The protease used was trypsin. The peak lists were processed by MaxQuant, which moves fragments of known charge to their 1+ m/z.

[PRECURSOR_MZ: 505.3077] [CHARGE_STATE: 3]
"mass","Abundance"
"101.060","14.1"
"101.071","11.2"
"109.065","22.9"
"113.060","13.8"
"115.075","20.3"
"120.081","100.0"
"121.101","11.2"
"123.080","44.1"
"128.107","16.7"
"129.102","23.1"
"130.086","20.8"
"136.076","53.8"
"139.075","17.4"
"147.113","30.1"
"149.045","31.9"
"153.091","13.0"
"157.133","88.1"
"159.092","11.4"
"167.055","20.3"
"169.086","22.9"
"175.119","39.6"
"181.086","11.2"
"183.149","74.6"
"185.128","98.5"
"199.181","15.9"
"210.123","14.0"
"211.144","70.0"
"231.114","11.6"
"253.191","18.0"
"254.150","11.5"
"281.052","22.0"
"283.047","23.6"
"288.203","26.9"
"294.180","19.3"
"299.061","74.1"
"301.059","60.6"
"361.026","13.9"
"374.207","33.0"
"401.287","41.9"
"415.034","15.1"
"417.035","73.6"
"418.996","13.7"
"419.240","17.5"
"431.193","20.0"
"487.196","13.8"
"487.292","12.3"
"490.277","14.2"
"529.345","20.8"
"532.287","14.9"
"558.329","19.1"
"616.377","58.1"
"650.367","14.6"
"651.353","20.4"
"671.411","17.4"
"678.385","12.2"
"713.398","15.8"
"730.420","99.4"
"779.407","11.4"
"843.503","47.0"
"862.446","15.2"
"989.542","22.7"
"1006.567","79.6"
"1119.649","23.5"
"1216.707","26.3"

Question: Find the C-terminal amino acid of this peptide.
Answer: Residue: arginine (R).

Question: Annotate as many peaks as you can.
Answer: y1 175.119; y2 288.203; y3 401.287; y4 529.345; y5 616.377; y6 730.420; y7 843.503; y8 1006.567; y9 1119.649; y10 1216.707; b2 185.128; b6 671.411; y6-NH3 713.398; y8-NH3 989.542; a2 157.133; PLY internal 374.207; LPLY internal 487.292; immonium Q 101.071; immonium Y 136.076

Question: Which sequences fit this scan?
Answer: ALLPLYLNSQILR [0.99]

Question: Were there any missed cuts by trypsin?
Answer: The peptide contains none.

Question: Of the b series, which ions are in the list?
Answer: b2 and b6.